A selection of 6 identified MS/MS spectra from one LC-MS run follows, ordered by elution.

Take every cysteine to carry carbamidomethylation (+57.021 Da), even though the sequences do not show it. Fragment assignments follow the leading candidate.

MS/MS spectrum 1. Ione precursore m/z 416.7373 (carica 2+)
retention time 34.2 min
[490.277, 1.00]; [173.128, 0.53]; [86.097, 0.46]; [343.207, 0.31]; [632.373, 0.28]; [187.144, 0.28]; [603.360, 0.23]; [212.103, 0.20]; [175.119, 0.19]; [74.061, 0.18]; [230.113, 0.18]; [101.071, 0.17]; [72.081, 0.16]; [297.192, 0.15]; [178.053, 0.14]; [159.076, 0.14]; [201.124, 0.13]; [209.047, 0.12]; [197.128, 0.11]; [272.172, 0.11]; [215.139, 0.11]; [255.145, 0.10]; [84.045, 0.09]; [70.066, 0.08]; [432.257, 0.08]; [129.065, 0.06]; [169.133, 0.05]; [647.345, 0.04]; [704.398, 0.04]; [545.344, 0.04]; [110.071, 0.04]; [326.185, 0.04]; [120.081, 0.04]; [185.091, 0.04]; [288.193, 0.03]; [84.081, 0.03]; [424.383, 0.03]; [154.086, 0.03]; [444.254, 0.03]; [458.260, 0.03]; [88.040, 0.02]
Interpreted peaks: y1 +R = 175.12, y2 +P = 272.17, y3 +A = 343.21, y4 +F = 490.28, y5 +L = 603.36, y6 +T = 704.40, b2 +GA = 129.07, b3 +T = 230.11, y2-NH3 = 255.15, y3-NH3 = 326.19, b3-H2O = 212.10, a2 = 101.07, int TL-CO = 187.14, int TL-H2O = 197.13, int TL = 215.14, imm(P) = 70.07, imm(T) = 74.06, imm(L/I) = 86.10, imm(F) = 120.08
Suggested sequence: GATLFAPR
Conf.: 0.99
Modifications: none; Intensity explained: 64%; Species: Amycolatopsis mediterranei; Precursor neutral mass: 831.460 Da; Order taken from the database: G1-A2

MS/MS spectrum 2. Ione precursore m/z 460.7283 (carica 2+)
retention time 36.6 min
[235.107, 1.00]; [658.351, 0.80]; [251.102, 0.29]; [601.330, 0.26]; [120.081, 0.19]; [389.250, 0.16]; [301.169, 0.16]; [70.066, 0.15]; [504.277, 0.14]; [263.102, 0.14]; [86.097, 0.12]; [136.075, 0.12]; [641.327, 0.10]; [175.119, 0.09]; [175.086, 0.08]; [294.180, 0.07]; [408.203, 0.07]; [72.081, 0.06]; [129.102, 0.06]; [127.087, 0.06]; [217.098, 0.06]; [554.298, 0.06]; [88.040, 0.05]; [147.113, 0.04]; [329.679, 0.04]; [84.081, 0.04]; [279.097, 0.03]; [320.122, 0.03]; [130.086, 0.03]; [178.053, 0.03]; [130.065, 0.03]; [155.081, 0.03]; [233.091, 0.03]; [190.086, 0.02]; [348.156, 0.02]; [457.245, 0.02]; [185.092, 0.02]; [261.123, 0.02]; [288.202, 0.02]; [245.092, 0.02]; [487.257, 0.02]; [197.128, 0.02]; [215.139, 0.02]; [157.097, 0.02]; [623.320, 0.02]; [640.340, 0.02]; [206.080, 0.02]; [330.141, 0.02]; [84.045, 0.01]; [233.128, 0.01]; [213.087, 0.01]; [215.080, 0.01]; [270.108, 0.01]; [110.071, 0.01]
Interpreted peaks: y1 +R = 175.12, y2 +L = 288.20, y3 +T = 389.25, y4 +D = 504.28, y5 +P = 601.33, y5^2+ = 301.17, y6 +G = 658.35, y6^2+ = 329.68, b2 +DF = 263.10, b3 +G = 320.12, y6-H2O = 640.34, y6-NH3 = 641.33, b2-H2O = 245.09, a1 = 88.04, a2 = 235.11, int GP-CO = 127.09, int GP = 155.08, int PD-CO = 185.09, int TL-H2O = 197.13, int PD = 213.09, int TL = 215.14, int GPD = 270.11, imm(P) = 70.07, imm(L/I) = 86.10, imm(F) = 120.08
Suggested sequence: DFGPDTLR
Conf.: 0.99
Modifications: none; Intensity explained: 73%; Species: Amycolatopsis mediterranei; Precursor neutral mass: 919.442 Da; Order taken from the database: D1-F2

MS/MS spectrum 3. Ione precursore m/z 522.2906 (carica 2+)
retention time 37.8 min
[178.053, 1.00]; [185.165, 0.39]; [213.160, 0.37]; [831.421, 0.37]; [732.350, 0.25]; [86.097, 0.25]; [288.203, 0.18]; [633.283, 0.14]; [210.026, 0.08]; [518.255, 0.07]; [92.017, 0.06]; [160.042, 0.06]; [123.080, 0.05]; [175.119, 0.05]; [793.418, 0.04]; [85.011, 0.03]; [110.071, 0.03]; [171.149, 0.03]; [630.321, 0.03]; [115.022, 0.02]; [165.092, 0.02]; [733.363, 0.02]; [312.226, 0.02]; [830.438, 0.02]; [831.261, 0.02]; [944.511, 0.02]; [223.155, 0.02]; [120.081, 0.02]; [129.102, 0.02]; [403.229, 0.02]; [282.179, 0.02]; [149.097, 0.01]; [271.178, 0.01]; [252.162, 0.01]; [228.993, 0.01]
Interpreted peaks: y1 +R = 175.12, y2 +L = 288.20, y3 +D = 403.23, y4 +D = 518.26, y5 +D = 633.28, y6 +V = 732.35, y7 +V = 831.42, y8 +L = 944.51, b2 +VL = 213.16, b3 +V = 312.23, y2-NH3 = 271.18, a2 = 185.17, imm(L/I) = 86.10
Suggested sequence: VLVVDDDLR
Conf.: 0.99
Modifications: none; Intensity explained: 57%; Species: Amycolatopsis mediterranei; Precursor neutral mass: 1042.567 Da; Order taken from the database: none

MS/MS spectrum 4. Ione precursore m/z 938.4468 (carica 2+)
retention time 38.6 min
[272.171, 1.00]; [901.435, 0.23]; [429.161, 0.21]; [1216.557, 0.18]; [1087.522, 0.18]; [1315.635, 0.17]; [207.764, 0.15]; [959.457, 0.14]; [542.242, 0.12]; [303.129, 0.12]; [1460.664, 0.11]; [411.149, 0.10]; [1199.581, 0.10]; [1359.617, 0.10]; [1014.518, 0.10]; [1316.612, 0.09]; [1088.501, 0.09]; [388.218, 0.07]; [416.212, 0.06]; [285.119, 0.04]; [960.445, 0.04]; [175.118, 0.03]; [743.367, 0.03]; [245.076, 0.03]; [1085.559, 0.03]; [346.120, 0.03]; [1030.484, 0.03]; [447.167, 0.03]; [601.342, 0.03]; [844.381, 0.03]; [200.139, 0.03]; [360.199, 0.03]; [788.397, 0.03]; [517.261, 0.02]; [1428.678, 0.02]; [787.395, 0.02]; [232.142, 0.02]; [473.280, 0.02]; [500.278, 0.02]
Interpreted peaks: y1 +R = 175.12, y2 +P = 272.17, y4 +LD = 500.28, y7 +GAD = 743.37, y9 +GT = 901.44, y10 +I = 1014.52, y11 +A = 1085.56, y14 +CGG = 1359.62, y15 +T = 1460.66, y16^2+ +I = 787.40, b3 +STN = 303.13, b4 +I = 416.21, b5 +T = 517.26, b3-H2O = 285.12, a4 = 388.22
Suggested sequence: STNITCGGAIGTGADLDPR
Conf.: 0.99
Modifications: only the fixed ones; Intensity explained: 51%; Species: Amycolatopsis mediterranei; Precursor neutral mass: 1874.879 Da; Order taken from the database: S1-N3, C6-G8, G11-T12, G13-D15, L16-D17
Looks chimeric with: DETTIVEGAGDADQIQGR [z=2] - y2 = 232.14, b2 = 245.08, y3 = 360.20, y4 = 473.28, y5 = 601.34, y9 = 959.46, y10 = 1030.48, y12 = 1216.56

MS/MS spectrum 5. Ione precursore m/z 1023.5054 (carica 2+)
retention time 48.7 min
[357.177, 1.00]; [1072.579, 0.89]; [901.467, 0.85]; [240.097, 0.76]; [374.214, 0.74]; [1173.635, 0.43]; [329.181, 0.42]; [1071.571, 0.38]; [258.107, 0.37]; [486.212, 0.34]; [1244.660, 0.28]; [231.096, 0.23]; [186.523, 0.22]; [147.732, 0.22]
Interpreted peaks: y4 = 374.21, y9 = 901.47, y11 +GL = 1071.57, b2 +(ac)-TN = 258.11, b3 +V = 357.18, b4 +E = 486.21, b2-H2O = 240.10, a3 = 329.18, int ET = 231.10
Suggested sequence: (ac)-TNVETTDATGLGEIEVGAAR
Conf.: 0.90
Modifications: acetylation on the N-terminus; Intensity explained: 71%; Species: Amycolatopsis mediterranei; Precursor neutral mass: 2044.996 Da; Order taken from the database: T1-N2, T5-T9, G10-L11, G12-V16, G17-R20

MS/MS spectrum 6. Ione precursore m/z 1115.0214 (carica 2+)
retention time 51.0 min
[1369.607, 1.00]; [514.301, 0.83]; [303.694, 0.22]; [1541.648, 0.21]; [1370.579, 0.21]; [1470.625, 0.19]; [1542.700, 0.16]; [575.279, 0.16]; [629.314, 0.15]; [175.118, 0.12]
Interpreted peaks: y1 +R = 175.12, y4 +PEL = 514.30, y5 +D = 629.31, y11 = 1369.61, y12 +T = 1470.63, y13 +A = 1541.65, b6 = 575.28
Suggested sequence: AAGVEFLATPDSYYDDPELR
Conf.: 0.90
Modifications: none; Intensity explained: 82%; Species: Amycolatopsis mediterranei; Precursor neutral mass: 2228.028 Da; Order taken from the database: A1-F6, P10-D15, P17-L19

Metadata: The sample was sourced from Amycolatopsis mediterranei S699. Proteome profiling compares wild type Amycolatopsis mediterranei S699 with the mutant DCO#34, which produces 24-desmethylrifamycin B, at 42 h and 96 h of growth to study how rifamycin and its analog are made. A strain that does not produce the analog serves as negative control. Sample details: material: cells. Cleaved with trypsin. Recorded on Q Exactive.